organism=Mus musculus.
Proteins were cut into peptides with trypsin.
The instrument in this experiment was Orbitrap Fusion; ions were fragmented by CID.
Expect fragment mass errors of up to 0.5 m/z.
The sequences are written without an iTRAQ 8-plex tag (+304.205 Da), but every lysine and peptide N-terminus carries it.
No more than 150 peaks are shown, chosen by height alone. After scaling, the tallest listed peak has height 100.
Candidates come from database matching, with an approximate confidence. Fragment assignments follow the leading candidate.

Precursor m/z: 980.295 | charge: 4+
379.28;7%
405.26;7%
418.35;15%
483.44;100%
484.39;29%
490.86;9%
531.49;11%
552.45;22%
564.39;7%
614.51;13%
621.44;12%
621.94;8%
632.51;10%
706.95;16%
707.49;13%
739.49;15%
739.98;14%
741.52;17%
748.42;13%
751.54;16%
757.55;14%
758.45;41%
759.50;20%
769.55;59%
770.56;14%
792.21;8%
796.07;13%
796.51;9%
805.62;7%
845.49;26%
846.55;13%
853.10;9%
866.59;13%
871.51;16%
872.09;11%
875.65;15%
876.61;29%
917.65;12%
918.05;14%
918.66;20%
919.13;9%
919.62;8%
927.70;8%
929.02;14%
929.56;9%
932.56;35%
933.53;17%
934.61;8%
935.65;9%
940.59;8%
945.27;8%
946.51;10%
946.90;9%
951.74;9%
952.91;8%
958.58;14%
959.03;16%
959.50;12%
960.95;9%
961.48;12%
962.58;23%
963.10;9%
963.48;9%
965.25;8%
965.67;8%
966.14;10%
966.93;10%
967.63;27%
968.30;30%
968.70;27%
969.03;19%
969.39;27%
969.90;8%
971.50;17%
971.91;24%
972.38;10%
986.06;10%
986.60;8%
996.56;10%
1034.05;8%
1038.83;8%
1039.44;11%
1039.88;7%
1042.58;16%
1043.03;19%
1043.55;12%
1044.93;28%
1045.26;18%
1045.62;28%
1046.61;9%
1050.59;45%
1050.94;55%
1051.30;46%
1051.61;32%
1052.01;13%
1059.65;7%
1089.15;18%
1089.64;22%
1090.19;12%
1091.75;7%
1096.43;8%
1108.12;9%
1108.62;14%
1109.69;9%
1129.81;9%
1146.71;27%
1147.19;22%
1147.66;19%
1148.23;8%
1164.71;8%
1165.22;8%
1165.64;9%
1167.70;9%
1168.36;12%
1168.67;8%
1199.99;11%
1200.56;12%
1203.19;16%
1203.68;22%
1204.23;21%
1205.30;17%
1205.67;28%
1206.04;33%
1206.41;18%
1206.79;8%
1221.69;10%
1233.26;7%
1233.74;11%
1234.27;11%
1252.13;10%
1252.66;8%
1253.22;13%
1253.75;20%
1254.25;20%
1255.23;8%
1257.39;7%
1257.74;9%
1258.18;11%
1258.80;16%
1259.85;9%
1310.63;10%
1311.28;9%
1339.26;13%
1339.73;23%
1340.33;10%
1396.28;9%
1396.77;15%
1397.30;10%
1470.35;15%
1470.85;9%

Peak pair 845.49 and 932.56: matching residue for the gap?
Difference 87.07, in line with serine (S) (residue mass 87.03).

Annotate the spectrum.
y7 758.45
y8 845.49
y9 932.56
y10 1045.62
y17++ 1089.15
y18++ 1146.71
y19++ 1203.19
y20++ 1253.75
y22++ 1339.26
y23++ 1396.28
y26+++ 1050.94
y27+++ 1096.43
b1 418.35
b2 531.49
b3 632.51
b4 769.55
b5 866.59
b6++ 490.86
b7++ 564.39
b8++ 621.44
b10++ 706.95
b13++ 871.51
b15++ 986.06
b16++ 1042.58
b17++ 1108.12
b18++ 1164.71
b3-H2O 614.51
b4-H2O 751.54
b6-H2O 962.58
y7 M+1 759.50
b4 M+1 770.56
y8 M+1 846.55
y9 M+1 933.53
y10 M+1 1046.61

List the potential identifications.
IITHPNFNGNTLDNDIMLIKLSSPATLNSR
Match confidence: near certain, 99%

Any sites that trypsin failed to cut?
Number missed: 1, directly after K20.

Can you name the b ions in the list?
b1, b2, b3, b4, b5, b6, b7, b8, b10, b13, b15, b16, b17 and b18.